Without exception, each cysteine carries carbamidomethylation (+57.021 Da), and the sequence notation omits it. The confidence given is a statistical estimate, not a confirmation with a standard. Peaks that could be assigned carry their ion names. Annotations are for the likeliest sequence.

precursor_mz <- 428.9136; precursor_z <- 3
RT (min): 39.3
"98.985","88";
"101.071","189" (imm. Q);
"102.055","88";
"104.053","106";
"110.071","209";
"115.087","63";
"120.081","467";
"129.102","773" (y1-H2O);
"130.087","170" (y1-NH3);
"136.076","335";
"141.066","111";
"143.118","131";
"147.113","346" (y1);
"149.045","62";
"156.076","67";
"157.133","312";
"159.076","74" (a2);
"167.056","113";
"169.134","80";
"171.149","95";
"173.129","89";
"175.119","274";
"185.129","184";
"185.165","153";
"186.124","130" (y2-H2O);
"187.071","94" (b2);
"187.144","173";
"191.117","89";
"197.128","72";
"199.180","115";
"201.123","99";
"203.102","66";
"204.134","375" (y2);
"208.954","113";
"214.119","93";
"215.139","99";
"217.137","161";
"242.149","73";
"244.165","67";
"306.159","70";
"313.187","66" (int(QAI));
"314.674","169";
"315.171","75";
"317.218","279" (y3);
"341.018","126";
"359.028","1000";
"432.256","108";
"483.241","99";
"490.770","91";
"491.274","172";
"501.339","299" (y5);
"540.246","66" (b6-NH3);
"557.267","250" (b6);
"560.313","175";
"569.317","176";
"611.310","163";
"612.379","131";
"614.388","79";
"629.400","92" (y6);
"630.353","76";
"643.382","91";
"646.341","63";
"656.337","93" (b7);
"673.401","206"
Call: ADKAGNVQAIIGK [99%]
Theoretical neutral mass: 1283.7197 Da
Bond coverage: 7 of 12
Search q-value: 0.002
Observed mass: 1283.719 Da
Order not shown by the fragments: A1-D2, K3-N6, A9-I10

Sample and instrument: Proteins were digested with trypsin.